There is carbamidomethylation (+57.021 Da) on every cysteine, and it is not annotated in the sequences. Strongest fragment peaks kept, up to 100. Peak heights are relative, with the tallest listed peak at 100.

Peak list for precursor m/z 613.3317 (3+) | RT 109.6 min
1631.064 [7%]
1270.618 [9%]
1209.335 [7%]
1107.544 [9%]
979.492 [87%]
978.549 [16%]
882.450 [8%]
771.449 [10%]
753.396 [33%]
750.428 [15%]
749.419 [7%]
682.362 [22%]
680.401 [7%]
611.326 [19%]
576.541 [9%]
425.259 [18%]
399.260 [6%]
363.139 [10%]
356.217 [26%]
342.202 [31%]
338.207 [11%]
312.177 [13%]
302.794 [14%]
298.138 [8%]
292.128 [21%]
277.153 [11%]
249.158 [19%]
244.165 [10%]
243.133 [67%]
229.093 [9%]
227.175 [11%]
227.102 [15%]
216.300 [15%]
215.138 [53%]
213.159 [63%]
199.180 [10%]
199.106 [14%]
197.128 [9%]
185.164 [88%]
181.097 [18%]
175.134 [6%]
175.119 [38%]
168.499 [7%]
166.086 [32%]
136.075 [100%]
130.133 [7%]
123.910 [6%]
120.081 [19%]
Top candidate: VLEILYQPEAAGELHR (very high, 99%)
Mods: none
Formula: C83H132N22O25
Error: -0.1 ppm
Explained intensity: 76%
Cleavages seen: 12 of 15
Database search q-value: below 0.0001
Protein match: Regulator of nucleoside diphosphate kinase (rnk, B4EX42)
Position in protein: 121-136
Protein's organism: Proteus mirabilis
Observed mass: 1836.973 Da
Residues whose order the peaks leave open: V1-L2, G12-E13
What each peak is: imm(Y) 136.075, y1 175.119, a2 185.164, PE-CO internal 199.106, IL-CO internal 199.180, b2 213.159, LE-CO internal 215.138, PE internal 227.102, IL internal 227.175, LE internal 243.133, LY-CO internal 249.158, LY internal 277.153, YQ internal 292.128, PEA internal 298.138, y2 312.177, LEI-H2O internal 338.207, b3 342.202, LEI internal 356.217, y3 425.259, y5 611.326, y6 682.362, y7 753.396, y8 882.450, y9 979.492, y10 1107.544, y11 1270.618

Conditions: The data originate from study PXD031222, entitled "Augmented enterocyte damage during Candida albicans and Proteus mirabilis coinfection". Species in the dataset: Candida albicans and Proteus mirabilis HI4320. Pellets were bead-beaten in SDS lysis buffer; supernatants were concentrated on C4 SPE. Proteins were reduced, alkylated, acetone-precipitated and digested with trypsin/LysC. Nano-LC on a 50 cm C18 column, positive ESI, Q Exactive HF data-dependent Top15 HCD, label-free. Experimental condition: strain: HI4320; medium: KBM cell culture medium; treatment: none (unconditioned medium); time: 5 h. Protease for the digest: trypsin. Acquisition was done on Q Exactive HF.